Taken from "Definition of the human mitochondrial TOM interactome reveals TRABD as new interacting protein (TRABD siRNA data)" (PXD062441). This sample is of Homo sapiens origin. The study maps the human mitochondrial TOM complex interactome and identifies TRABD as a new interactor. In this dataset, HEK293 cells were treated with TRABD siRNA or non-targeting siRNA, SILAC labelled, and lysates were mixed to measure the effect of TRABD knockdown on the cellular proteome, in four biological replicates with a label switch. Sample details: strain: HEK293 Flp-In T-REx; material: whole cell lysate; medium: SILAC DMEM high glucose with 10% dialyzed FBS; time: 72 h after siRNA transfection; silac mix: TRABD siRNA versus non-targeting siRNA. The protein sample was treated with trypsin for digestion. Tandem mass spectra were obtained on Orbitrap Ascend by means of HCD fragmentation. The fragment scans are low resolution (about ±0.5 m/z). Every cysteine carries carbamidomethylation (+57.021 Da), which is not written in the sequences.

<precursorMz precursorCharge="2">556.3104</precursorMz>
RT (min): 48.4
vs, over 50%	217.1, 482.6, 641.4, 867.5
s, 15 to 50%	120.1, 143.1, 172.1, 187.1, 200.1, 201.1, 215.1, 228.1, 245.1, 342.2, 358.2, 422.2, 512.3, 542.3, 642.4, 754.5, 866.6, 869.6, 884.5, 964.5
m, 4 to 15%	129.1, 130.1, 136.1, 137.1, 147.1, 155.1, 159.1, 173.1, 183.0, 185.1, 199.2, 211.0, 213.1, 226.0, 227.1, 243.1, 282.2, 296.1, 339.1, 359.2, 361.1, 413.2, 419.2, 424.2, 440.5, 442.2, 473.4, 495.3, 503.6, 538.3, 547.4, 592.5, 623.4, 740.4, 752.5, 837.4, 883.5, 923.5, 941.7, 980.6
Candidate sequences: {"MILLEVNNR[Label:13C(6)15N(4)]": 0.99}
Molecular formula: C41[13C]6H84N10[15N]4O14S
Error: -2.9 ppm
Matched intensity: 33%
Cleavages seen: 7 of 8
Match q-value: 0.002
Protein's organism: Homo sapiens
Neutral mass: 1110.606 Da
Residues the ladder does not order: none
Fragment annotation:
  185.1 y1
  413.2 y3
  512.3 y4
  641.4 y5
  754.5 y6
  867.5 y7
  980.6 y8
  245.1 b2
  358.2 b3
  282.2 y2-NH3
  623.4 y5-H2O
  227.1 b2-H2O
  217.1 a2
  547.4 parent-H2O²⁺